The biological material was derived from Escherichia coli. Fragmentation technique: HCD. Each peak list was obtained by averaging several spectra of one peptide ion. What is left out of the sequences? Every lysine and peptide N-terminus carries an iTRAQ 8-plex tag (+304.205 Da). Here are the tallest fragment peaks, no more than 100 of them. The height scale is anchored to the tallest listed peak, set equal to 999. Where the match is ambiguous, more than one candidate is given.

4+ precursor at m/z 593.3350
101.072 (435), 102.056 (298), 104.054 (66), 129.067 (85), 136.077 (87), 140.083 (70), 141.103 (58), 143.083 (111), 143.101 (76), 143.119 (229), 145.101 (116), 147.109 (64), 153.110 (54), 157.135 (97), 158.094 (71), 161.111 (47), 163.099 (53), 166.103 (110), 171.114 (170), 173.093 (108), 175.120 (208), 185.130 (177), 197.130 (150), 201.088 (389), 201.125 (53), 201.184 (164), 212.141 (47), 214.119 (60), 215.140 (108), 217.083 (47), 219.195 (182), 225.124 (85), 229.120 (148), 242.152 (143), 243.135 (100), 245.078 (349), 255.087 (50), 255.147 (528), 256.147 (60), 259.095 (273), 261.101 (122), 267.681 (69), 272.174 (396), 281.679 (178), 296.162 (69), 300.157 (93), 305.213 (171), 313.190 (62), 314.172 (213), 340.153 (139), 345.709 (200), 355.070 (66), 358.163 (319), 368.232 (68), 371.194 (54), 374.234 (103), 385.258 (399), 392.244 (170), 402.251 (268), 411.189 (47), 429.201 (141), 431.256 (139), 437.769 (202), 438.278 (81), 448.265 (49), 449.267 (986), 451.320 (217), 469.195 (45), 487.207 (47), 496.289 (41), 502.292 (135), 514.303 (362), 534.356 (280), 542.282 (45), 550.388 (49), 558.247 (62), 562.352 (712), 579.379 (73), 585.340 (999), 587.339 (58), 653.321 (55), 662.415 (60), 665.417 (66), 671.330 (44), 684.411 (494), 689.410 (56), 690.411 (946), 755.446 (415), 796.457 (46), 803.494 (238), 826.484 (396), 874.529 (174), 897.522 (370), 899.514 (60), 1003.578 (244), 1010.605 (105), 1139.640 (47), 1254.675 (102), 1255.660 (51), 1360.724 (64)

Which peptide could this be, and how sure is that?
SGIQLAELDELAAAVAELPR, probability 0.99

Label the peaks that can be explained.
y1 (175.120) | y2 (272.174) | y3 (385.258) | y4 (514.303) | y5 (585.340) | y6 (684.411) | y7 (755.446) | y8 (826.484) | y9 (897.522) | y10 (1010.605) | y11 (1139.640) | y12 (1254.675) | b1 (392.244) | b2 (449.267) | b3 (562.352) | b4 (690.411) | b5 (803.494) | b6 (874.529) | b7 (1003.578) | b10 (1360.724) | y1-NH3 (158.094) | y2-NH3 (255.147) | y3-NH3 (368.232) | y4-H2O (496.289) | b2-H2O (431.256) | a3 (534.356) | a4 (662.415) | internal AA (143.083) | internal GI-CO (143.119) | internal LA-CO (157.135) | internal GI (171.114) | internal AE-CO (173.093) | internal LA (185.130) | internal AE (201.088) | internal LD-CO (201.125) | internal AAA (214.119) | internal EL-CO (215.140) | internal DE-CO (217.083) | internal EL-H2O (225.124) | internal LD (229.120) | internal IQ (242.152) | internal EL (243.135) | internal DE (245.078) | internal LAE-H2O (296.162) | internal VAE (300.157) | internal QLA (313.190) | internal LAE (314.172) | internal ELD-H2O (340.153) | internal ELD (358.163) | internal AVAE (371.194) | internal AELD (429.201) | internal ELDE (487.207) | imm(Q) (101.072) | imm(E) (102.056) | tag ion (305.213) | y2-NH3 M+1 (256.147) | y12 M+1 (1255.660)

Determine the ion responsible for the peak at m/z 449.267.
The peak at m/z 449.267 comes from b2, that is, the first 2 residues (SG), charge 1+.

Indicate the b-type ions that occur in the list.
b1, b2, b3, b4, b5, b6, b7 and b10.

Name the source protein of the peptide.
Pyridoxal phosphate homeostasis protein (yggS, P67080), residues 138 to 157.

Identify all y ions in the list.
y1, y2, y3, y4, y5, y6, y7, y8, y9, y10, y11 and y12.